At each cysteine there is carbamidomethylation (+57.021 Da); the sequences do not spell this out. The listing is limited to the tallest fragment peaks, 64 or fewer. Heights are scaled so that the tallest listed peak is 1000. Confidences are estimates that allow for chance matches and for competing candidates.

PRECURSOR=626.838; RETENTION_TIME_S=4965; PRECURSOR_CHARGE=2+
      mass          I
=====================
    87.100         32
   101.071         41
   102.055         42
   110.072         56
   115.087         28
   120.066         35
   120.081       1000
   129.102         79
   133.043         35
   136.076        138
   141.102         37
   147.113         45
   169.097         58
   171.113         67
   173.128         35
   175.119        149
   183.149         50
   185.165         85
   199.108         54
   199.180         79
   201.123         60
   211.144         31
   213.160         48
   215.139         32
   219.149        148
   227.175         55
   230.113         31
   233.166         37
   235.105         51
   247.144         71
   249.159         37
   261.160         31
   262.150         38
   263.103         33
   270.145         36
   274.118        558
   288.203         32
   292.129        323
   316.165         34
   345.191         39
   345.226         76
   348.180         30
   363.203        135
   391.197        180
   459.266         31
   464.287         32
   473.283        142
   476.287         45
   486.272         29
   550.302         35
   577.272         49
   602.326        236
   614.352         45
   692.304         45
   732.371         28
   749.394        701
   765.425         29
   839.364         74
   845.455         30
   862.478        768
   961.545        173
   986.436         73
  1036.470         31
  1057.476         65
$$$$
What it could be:
- GSFVLFEQGLR (0.99)
Modifications: none; Elemental formula: C58H89N15O16; Calculated mass: 1251.6612 Da; Share of listed intensity explained: 74%; Backbone bonds with an ion: 8 of 10; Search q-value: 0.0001; Protein's organism: Giardia intestinalis; Measured neutral mass: 1251.661 Da; Order taken from the database: G1-F3
Matched peaks:
101.071 immonium Q
102.055 immonium E
120.081 immonium F
171.113 int(GL)
175.119 y(1)
185.165 int(VL-CO)
213.160 int(VL)
219.149 int(FV-CO)
233.166 int(LF-CO)
247.144 int(FV)
261.160 int(LF)
274.118 b(3)-H2O
288.203 y(2)
292.129 b(3)
345.226 y(3)
363.203 a(4)
391.197 b(4)
473.283 y(4)
486.272 b(5)-H2O
602.326 y(5)
732.371 y(6)-NH3
749.394 y(6)
845.455 y(7)-NH3
862.478 y(7)
961.545 y(8)

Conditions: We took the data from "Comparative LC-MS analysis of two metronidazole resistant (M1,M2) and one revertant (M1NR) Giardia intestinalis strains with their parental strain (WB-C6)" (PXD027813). The sample under study is from Giardia lamblia ATCC 50803. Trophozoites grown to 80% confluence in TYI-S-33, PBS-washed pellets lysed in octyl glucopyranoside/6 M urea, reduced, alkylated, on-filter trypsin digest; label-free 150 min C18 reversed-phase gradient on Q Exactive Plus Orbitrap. Sample conditions: material: trophozoite cells; medium: TYI-S-33; strain: WB-C6; genotype: parental, metronidazole sensitive. enzyme=trypsin. The mass spectrometer used was Q Exactive Plus, with HCD as the fragmentation method.